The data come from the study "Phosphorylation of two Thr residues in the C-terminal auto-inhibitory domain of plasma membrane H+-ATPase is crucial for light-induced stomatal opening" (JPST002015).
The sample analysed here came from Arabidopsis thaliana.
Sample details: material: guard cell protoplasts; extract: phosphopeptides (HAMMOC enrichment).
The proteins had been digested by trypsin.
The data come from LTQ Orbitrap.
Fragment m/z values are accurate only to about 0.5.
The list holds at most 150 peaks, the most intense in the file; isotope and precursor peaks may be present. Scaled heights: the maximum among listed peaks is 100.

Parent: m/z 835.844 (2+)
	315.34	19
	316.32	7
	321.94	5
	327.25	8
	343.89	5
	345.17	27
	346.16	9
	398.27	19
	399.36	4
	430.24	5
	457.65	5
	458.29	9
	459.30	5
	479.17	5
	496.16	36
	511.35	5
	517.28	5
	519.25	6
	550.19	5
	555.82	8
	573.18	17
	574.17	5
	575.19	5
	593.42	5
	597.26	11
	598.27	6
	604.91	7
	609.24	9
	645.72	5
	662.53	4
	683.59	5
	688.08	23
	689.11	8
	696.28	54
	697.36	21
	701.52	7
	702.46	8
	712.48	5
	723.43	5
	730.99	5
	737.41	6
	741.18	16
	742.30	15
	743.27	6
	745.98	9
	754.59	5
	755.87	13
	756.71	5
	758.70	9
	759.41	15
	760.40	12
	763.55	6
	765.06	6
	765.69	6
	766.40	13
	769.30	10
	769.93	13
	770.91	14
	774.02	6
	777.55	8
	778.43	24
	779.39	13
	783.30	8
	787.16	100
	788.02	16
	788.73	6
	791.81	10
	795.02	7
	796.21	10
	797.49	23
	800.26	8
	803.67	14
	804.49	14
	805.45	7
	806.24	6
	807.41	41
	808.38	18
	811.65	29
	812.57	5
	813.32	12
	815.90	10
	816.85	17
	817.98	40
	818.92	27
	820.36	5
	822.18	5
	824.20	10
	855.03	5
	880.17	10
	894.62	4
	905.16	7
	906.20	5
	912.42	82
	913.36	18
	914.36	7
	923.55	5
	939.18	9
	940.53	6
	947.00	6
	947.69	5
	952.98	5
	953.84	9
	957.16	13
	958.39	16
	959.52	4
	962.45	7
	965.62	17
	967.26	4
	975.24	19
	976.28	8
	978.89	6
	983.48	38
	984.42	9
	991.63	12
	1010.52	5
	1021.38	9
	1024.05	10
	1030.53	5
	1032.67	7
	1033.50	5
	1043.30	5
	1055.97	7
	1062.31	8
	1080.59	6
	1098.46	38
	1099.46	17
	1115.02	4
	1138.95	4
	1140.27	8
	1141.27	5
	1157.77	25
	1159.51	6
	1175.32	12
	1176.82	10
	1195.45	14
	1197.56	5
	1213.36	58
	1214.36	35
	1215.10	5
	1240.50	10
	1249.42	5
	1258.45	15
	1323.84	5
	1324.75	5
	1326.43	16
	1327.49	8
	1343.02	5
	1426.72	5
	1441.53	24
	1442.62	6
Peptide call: NDDLDDASESLT[+79.9663]PAK [0.99]
Mods: phosphorylation on T12
Formula: C64H104N17O33P
Intensity explained: 45%
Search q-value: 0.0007
Precursor neutral mass: 1669.673 Da
Order not shown by the fragments: N1-D2, S8-E9, P13-K15
Interpreted peaks: 315.34 (y3), 345.17 (b3), 398.27 (y4-H3PO4), 399.36 (y4-H3PO4 iso1), 430.24 (a4), 458.29 (b4), 479.17 (y4-NH3), 496.16 (y4), 511.35 (y5-H3PO4), 573.18 (b5), 574.17 (b5 iso1), 609.24 (y5), 688.08 (b6), 689.11 (b6 iso1), 696.28 (y6), 697.36 (y6 iso1), 741.18 (b7-H2O), 759.41 (b7), 787.16 (precursor-H3PO4++), 912.42 (y8), 913.36 (y8 iso1), 975.24 (b9), 976.28 (b9 iso1), 983.48 (y9), 984.42 (y9 iso1), 1062.31 (b10), 1098.46 (y10), 1099.46 (y10 iso1), 1175.32 (b11), 1195.45 (y11-H2O), 1213.36 (y11), 1214.36 (y11 iso1), 1258.45 (b12-H3PO4), 1326.43 (y12), 1327.49 (y12 iso1), 1426.72 (b14-H3PO4), 1441.53 (y13), 1442.62 (y13 iso1)